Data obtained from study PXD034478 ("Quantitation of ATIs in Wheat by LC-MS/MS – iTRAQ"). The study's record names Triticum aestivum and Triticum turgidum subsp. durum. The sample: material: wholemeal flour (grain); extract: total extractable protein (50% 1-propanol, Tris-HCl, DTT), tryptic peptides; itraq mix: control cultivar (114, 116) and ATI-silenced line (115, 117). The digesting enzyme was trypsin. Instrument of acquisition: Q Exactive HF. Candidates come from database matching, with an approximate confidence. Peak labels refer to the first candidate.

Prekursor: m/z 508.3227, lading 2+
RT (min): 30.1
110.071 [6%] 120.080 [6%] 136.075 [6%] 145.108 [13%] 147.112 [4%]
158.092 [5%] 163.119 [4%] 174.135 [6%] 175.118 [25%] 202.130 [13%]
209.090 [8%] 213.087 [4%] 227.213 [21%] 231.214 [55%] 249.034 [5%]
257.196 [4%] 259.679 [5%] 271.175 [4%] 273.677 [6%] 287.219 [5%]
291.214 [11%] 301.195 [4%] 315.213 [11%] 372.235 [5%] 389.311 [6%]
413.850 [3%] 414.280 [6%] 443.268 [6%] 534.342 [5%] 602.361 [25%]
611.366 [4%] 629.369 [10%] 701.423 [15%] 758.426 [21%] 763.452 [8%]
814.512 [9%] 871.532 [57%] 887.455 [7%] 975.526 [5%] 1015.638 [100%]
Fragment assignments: p (1015.638), y1 (175.118), y6 (602.361), y7 (701.423), intact tag (145.108), b1 (202.130), b2 (315.213), b6 (629.369), y8 (814.512), a1 (174.135), b3 (414.280), y1-NH3 (158.092), a2 (287.219), b6-H2O (611.366), y2-NH3 (271.175)
Candidate: [iTRAQ4plex]-GLVGSAVLR - 99%
Modified residues: an iTRAQ 4-plex tag on the N-terminus; Bond coverage: 5 of 8; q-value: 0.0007; Protein match: GDP-L-fucose synthase (LOC123149430, A0A3B6RRN6); Residues: 28-36; Species: Triticum aestivum; Order not fixed by the main ion series: G4-A6, V7-L8